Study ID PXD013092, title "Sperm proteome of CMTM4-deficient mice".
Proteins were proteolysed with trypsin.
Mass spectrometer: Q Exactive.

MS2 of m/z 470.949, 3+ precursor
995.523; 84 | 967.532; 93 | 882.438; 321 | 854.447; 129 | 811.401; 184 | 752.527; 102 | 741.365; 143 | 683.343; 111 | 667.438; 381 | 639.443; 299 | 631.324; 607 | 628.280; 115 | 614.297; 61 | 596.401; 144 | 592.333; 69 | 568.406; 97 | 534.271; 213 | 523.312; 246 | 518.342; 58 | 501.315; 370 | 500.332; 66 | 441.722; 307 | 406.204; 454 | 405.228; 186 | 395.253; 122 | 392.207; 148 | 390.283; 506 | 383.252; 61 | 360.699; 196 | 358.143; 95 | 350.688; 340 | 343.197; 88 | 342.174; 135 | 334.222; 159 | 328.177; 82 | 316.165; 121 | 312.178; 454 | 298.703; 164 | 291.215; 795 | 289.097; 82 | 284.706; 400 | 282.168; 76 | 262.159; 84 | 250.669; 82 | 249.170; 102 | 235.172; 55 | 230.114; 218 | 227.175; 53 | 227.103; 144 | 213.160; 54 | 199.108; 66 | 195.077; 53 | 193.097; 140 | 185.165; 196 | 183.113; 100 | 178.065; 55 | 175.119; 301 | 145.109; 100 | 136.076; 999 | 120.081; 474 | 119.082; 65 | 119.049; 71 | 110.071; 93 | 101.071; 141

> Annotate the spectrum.
| m/z | ion |
|---|---|
| 145.11 | whole tag |
| 175.12 | y1+ |
| 249.17 | b3++ |
| 298.70 | b4++ |
| 316.17 | y5++ |
| 334.22 | b5++ |
| 383.25 | b2-NH3+ |
| 405.23 | y3+ |
| 534.27 | y4+ |
| 568.41 | a4+ |
| 596.40 | b4+ |
| 614.30 | y5-NH3+ |
| 631.32 | y5+ |
| 639.44 | a5+ |
| 667.44 | b5+ |

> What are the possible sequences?
[iTRAQ4plex]-RVPVALPEMVR (firm)

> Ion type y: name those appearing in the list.
y1, y3, y4 and y5.

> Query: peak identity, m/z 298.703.
The peak at m/z 298.703 is the ion b4++, which here means the first 4 residues (RVPV), charge 2+.